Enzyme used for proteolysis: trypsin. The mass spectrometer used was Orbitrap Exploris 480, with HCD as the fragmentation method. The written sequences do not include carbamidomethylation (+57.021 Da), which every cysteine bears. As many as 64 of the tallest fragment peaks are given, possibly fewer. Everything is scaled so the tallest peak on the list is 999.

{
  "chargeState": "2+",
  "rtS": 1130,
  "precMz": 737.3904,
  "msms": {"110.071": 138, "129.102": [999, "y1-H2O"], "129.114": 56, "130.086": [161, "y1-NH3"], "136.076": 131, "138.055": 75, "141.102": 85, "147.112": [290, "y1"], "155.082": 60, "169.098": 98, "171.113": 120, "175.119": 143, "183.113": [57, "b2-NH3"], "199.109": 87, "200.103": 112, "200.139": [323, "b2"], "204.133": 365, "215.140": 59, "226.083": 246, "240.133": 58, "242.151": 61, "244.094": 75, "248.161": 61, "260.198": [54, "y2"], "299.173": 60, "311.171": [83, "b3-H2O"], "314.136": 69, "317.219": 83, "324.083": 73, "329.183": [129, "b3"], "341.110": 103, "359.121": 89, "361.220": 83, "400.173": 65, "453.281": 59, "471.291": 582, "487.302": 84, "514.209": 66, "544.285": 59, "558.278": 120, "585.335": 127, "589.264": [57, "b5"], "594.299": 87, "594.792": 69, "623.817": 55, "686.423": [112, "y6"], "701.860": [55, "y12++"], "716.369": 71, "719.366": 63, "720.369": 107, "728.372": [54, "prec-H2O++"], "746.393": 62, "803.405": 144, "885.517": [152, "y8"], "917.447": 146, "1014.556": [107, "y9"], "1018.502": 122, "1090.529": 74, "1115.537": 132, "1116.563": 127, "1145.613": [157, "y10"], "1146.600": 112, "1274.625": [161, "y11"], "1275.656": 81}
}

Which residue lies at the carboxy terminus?
K, lysine.

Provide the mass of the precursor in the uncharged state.
1472.766 Da, from (m/z − 1.00728) × 2.

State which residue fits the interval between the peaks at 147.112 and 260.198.
Delta = 113.086; match: leucine or isoleucine (L/I) (residue mass 113.084).

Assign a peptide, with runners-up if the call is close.
AKEMEAQGQQLIK
Certainty: 99%

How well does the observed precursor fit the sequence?
That is an error of +0.4 ppm, since the calculated m/z is 737.3901.